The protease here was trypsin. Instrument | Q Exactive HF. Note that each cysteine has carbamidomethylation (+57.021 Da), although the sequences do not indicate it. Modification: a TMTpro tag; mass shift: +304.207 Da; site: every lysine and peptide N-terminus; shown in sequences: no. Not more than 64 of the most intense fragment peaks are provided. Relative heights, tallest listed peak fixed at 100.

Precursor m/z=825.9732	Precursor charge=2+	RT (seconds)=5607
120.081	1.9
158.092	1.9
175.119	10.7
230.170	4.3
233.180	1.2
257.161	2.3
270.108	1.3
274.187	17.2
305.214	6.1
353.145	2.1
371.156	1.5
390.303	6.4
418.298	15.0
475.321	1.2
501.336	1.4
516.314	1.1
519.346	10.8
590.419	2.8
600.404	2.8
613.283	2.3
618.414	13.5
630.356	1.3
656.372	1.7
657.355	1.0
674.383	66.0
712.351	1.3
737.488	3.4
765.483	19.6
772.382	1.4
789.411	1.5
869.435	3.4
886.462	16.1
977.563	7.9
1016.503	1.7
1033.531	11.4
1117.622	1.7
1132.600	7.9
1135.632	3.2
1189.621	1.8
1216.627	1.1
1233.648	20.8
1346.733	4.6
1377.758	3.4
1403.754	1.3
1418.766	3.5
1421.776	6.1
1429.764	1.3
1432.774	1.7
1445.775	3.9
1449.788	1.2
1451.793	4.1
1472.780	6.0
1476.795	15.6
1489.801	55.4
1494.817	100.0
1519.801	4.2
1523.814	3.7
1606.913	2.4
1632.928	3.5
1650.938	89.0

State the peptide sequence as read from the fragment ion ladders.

The precursor, m/z 825.9732 with charge state 2+, has neutral mass 1649.932 Da.

We read the y series from the C-terminus, starting from water plus a proton (19.018):
y1 175.119: +156.101 = R
y2 274.187: +99.068 = V
y4 516.314: +242.127 = perhaps E + L/I (order unknown)
y6 674.383: +158.069 = perhaps A + S, or G + T (order unknown)
y7 789.411: +115.028 = D
y8 886.462: +97.051 = P
y9 1033.531: +147.069 = F
y10 1132.600: +99.069 = V
y11 1233.648: +101.048 = T
Delta (MH+ - last y): 417.29 = L/I with the terminal +304.21

b ladder, starting at 1.007 for a proton, read from the N-terminus:
b1 418.298: +417.291 = L/I with the terminal +304.21
b2 519.346: +101.048 = T
b3 618.414: +99.068 = V
b4 765.483: +147.069 = F
b6 977.563: +212.080 = perhaps D + P (order unknown)
b8 1135.632: +158.069 = perhaps A + S, or G + T (order unknown)
b10 1377.758: +242.126 = perhaps E + L/I (order unknown)
The last b ion falls 255.17 short of MH+ minus water, which corresponds to perhaps R + V (order unknown)

Sequence with mass gaps: LTVFPD<gap 158.069><gap 242.126>VR. L is written for L/I.

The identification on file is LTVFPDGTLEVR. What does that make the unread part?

- GT: calculated 158.069, observed 158.069
- LE: calculated 242.127, observed 242.126
The peptide's calculated mass is 1649.931 Da.

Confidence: 99%
Annotation: 1650.938 precursor, 674.383 y(6), 1233.648 y(11), 765.483 b(4), 274.187 y(2), 886.462 y(8), 418.298 b(1), 618.414 b(3), 1033.531 y(9), 519.346 b(2), 175.119 y(1), 1132.600 y(10), 977.563 b(6), 390.303 a(1), 305.214 whole tag, 1377.758 b(10), 737.488 a(4), 869.435 y(8)-NH3, 1135.632 b(8), 590.419 a(3), 600.404 b(3)-H2O, 257.161 y(2)-NH3, 613.283 internal PDGTLE, 158.092 y(1)-NH3, 120.081 imm F, 1016.503 y(9)-NH3, 656.372 y(6)-H2O, 1117.622 b(8)-H2O, 371.156 internal PDGT, 789.411 y(7), 501.336 b(2)-H2O, 772.382 y(7)-NH3, 270.108 internal PDG, 1216.627 y(11)-NH3, 516.314 y(4), 657.355 y(6)-NH3